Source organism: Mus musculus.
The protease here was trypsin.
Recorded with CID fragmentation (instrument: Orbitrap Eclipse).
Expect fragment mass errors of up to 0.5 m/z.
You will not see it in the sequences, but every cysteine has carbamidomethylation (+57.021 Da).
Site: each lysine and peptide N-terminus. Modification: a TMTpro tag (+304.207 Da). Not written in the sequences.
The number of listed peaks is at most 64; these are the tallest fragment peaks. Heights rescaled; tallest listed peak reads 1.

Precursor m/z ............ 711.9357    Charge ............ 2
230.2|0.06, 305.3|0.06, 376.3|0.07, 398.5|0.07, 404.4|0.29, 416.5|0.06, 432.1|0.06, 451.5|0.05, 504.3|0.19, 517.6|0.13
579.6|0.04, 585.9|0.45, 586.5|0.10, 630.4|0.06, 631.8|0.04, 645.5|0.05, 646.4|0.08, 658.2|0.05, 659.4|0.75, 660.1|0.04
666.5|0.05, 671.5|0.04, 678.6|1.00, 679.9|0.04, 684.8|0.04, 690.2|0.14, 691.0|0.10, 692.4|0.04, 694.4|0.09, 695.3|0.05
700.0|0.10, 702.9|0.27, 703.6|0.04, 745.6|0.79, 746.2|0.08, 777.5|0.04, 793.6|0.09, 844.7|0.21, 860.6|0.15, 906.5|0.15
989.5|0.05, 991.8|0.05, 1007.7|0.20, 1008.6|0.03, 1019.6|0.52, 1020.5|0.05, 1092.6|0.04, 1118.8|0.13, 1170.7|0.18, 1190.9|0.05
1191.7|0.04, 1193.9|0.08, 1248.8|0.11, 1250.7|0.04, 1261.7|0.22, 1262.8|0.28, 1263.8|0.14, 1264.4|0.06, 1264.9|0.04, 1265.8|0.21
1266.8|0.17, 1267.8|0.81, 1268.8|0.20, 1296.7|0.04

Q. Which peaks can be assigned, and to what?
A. 579.6 is y5, 678.6 is y6, 793.6 is y7, 906.5 is y8, 1019.6 is y9, 404.4 is b1, 517.6 is b2, 630.4 is b3, 745.6 is b4, 844.7 is b5, 991.8 is b6, 1092.6 is b7, 1248.8 is b9, 376.3 is a1, 702.9 is precursor-H2O²⁺, 1020.5 is y9 isotope

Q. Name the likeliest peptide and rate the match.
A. VLLDVFTGVR [almost certain]

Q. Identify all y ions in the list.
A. y5, y6, y7, y8 and y9.

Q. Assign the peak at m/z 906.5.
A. m/z 906.5: y8, the last 8 residues (LDVFTGVR), charge 1+.

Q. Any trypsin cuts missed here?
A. The peptide contains none.